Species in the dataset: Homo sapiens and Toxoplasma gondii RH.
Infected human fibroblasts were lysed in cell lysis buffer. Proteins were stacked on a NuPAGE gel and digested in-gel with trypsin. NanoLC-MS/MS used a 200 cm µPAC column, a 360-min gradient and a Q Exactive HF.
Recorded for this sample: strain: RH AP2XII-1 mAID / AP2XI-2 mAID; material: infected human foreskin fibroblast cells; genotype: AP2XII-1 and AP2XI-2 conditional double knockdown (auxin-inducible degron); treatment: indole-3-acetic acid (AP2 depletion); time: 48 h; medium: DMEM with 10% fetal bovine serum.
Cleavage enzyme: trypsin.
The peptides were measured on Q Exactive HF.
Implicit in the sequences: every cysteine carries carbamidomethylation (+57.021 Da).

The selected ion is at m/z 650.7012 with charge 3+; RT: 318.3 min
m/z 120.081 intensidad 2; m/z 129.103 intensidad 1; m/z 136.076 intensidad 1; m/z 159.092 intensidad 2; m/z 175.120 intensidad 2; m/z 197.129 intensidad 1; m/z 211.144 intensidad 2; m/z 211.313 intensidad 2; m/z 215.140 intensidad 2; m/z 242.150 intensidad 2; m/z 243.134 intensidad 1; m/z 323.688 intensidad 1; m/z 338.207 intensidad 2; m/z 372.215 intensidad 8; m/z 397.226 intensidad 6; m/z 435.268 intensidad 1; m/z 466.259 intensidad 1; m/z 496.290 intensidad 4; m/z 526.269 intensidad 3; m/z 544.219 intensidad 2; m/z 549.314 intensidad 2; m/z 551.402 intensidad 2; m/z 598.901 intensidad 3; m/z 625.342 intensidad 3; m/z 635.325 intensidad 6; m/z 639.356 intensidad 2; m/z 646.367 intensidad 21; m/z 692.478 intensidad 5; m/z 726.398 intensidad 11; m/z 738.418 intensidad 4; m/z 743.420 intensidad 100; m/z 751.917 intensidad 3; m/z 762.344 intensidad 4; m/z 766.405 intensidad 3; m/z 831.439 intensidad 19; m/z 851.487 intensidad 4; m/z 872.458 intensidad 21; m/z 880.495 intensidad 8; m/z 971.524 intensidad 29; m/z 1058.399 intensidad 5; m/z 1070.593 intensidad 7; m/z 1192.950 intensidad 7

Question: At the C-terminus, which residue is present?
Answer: Arginine, written R.

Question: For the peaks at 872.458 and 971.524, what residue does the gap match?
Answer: The two peaks differ by 99.066; this matches valine (V), residue mass 99.068.

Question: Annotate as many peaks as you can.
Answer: y1 +R 175.120; y3 +FL 435.268; y4 +N 549.314; y5 +P 646.367; y5++ 323.688; y6 +P 743.420; y6++ 372.215; y7 +E 872.458; y8 +V 971.524; y9 +V 1070.593; b2 +EI 243.134; b7 880.495; y6-NH3 726.398; b3-H2O 338.207; b4-H2O 466.259; a2 215.140; internal PL 211.144; internal LQ 242.150; internal PLW 397.226; internal PLWV 496.290; F immonium 120.081; W immonium 159.092

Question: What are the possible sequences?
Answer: EILQPLWVVEPPNFLR - 99%

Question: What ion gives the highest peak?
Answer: What appears at m/z 743.420 is y6, namely the last 6 residues (PPNFLR), charge 1+.

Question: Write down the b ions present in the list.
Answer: b2 and b7.